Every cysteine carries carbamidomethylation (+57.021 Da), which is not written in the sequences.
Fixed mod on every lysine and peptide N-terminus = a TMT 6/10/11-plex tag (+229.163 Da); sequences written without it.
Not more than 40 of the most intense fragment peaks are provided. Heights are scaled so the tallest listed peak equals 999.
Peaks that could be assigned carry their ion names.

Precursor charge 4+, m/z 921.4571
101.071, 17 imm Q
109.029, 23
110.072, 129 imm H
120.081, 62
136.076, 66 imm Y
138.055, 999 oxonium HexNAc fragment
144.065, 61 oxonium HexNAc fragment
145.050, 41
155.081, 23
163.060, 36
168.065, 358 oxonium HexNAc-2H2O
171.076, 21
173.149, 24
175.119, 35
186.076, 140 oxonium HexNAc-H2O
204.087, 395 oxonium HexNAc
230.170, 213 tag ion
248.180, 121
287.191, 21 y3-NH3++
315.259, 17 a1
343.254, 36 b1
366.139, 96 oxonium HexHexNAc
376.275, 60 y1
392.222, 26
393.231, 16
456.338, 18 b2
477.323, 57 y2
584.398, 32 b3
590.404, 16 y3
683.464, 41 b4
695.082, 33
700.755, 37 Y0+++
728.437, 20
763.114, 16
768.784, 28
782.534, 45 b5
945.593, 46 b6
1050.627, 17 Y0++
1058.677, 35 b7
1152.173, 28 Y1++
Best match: LLQVVYLHSNN[Glycan:HexNAc3Hex6]ITK at M+1 (90%)
Mods: an N-glycan of composition HexNAc3Hex6 on N11
Elemental formula: C151[13C]8H263N25[15N]2O70
Monoisotopic mass: 3680.8059 Da
Bond coverage: 10 of 13
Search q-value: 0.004
Precursor neutral mass: 3681.799 Da (M+1 peak)

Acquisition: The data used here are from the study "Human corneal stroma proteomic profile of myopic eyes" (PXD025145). Sampled organism(s): Homo sapiens. Cross-sectional case-control study comparing the corneal stroma proteome of eyes with low versus high myopia, using lenticules removed during small incision lenticule extraction surgery. Nine eyes per group were pooled into three mixtures per group, labelled with TMT and analysed together in one multiplex split into fractions; key proteins were validated by PRM. The sample: run type: fraction series; material: corneal stroma tissue (surgical lenticule); clinical group: myopia; tmt channels: low myopia (3 pools) and high myopia (3 pools); fraction: fraction 14. The sample was digested using trypsin. Acquisition details: instrument Q Exactive, fragmentation HCD.